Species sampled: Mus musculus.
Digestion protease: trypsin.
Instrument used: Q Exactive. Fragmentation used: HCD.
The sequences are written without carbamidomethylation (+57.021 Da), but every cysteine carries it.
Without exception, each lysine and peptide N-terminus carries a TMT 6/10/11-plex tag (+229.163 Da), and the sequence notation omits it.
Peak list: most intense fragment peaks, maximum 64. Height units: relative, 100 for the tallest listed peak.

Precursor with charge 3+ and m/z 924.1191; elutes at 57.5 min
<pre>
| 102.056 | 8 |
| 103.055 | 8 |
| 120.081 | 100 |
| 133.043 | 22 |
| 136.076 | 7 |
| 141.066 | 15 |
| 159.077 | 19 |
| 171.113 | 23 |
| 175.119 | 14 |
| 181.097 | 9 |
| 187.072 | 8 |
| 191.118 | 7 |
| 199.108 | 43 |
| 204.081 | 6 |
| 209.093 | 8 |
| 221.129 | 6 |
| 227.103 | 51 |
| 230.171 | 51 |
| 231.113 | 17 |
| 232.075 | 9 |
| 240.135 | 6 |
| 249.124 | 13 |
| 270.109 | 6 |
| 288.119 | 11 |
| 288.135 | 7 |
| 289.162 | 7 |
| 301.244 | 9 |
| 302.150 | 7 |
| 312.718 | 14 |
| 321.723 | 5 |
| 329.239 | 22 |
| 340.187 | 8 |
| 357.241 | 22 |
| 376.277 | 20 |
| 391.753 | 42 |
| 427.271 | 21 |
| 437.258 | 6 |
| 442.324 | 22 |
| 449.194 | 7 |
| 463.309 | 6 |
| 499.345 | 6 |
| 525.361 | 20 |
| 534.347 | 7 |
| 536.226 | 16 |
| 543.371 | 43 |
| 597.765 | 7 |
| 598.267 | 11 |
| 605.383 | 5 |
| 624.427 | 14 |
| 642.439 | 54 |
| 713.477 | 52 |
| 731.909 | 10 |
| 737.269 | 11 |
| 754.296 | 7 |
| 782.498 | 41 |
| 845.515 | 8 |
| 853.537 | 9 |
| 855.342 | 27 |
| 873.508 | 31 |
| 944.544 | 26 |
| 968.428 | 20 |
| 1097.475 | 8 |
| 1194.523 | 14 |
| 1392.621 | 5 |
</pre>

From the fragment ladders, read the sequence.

The 3+ precursor ion, m/z 924.1191, has neutral mass 2769.335 Da.

The y-ion series, read from the C-terminus, with a start of 19.018 (water plus a proton):
y1 175.119: +156.101 = R
y(n) 289.162: +114.043 = a gap consistent with N, or G + G
y(n) 449.194: +160.032 = C(+57.02)
y(n) 536.226: +87.032 = S
y(n) 754.296: +218.070 = a gap (could be A + M(+15.99), or M + S, in either order)
y(n) 855.342: +101.046 = T
y(n) 968.428: +113.086 = L/I
y(n) 1097.475: +129.047 = E
y(n) 1194.523: +97.048 = P
y(n) 1392.621: +198.098 = a gap (could be P + T, in either order)
Taking the last y ion from MH+ leaves 1377.72 = residues left unassigned

b series (read from the N-terminus; start 1.007, a proton):
b1 329.239: +328.232 = V with the terminal +229.16
b2 442.324: +113.085 = L/I
b3 543.371: +101.047 = T
b4 642.439: +99.068 = V
b5 713.477: +71.038 = A
b6 873.508: +160.031 = C(+57.02)
b7 944.544: +71.036 = A

b 944.544 plus y 1392.621 differs from the neutral mass plus two protons by 434.19 = residues left unassigned

From these steps alone: VLTVACA[gap 434.19][gap 198.098]PELT[gap 218.070]SC[gap 114.043]R. Mass does not tell L from I, so L stands for either.

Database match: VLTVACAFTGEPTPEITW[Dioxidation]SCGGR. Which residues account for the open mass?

FTGE accounts for the 434.19 gap (calc. 434.180).
PT accounts for the 198.098 gap (calc. 198.100).
W[Dioxidation] accounts for the 218.070 gap (calc. 218.069).
GG accounts for the 114.043 gap (calc. 114.043).
Peptide mass: 2769.330 Da (calculated).

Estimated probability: 90%
Ions assigned:
* 175.119 = y(1)+
* 289.162 = y(3)+
* 449.194 = y(4)+
* 536.226 = y(5)+
* 754.296 = y(6)+
* 855.342 = y(7)+
* 968.428 = y(8)+
* 1097.475 = y(9)+
* 1194.523 = y(10)+
* 597.765 = y(10)++
* 1392.621 = y(12)+
* 329.239 = b(1)+
* 442.324 = b(2)+
* 543.371 = b(3)+
* 642.439 = b(4)+
* 713.477 = b(5)+
* 873.508 = b(6)+
* 944.544 = b(7)+
* 737.269 = y(6)-NH3+
* 525.361 = b(3)-H2O+
* 624.427 = b(4)-H2O+
* 301.244 = a(1)+
* 845.515 = a(6)+
* 141.066 = int. TG-H2O
* 159.077 = int. TG
* 171.113 = int. VA
* 181.097 = int. PT-H2O
* 187.072 = int. GE
* 199.108 = int. PT
* 204.081 = int. AC-CO
* 209.093 = int. EP-H2O
* 221.129 = int. FT-CO
* 227.103 = int. EP
* 231.113 = int. FT-H2O
* 232.075 = int. AC
* 249.124 = int. FT
* 270.109 = int. TGE-H2O
* 288.119 = int. TGE
* 340.187 = int. PEI
* 102.056 = imm(E)
* 120.081 = imm(F)
* 133.043 = imm(C(cam))
* 230.171 = whole tag
* 598.267 = y(10)++ iso1